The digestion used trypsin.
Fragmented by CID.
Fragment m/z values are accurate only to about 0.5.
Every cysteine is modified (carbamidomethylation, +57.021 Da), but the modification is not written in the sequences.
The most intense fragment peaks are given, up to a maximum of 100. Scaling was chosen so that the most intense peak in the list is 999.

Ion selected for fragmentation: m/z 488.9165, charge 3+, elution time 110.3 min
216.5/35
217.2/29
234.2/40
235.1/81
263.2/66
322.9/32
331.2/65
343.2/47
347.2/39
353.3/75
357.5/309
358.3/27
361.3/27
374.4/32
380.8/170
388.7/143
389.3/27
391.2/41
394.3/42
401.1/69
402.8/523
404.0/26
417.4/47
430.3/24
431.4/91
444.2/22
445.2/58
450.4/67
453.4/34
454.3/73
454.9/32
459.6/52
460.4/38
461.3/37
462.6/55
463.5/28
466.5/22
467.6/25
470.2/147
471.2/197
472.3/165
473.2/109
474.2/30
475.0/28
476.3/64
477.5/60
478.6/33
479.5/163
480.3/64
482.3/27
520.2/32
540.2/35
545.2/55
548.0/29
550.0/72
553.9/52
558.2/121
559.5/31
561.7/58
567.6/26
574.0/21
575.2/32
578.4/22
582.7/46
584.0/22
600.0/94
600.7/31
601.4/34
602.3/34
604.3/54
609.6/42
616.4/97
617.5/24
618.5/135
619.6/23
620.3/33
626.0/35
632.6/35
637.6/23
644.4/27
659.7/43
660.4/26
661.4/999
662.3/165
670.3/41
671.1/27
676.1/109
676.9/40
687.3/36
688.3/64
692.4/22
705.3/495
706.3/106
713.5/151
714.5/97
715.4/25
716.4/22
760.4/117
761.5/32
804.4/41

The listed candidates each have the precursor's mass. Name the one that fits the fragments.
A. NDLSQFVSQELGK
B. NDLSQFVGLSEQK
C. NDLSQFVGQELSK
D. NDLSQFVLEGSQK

NDLSQFVGQELSK, listed as C. Matched ions (b and y): 14 for A, 15 for B, 17 for C and 14 for D.

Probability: 99%
Peaks accounted for: 234.2 y2, 347.2 y3, 380.8 y7^2, 402.8 b7^2, 431.4 b8^2, 476.3 y4, 558.2 b5, 604.3 y5, 616.4 b11^2, 618.5 y11^2, 661.4 y6, 662.3 y6 M+1, 676.1 y12^2, 705.3 b6, 706.3 b6 M+1, 760.4 y7, 761.5 y7 M+1, 804.4 b7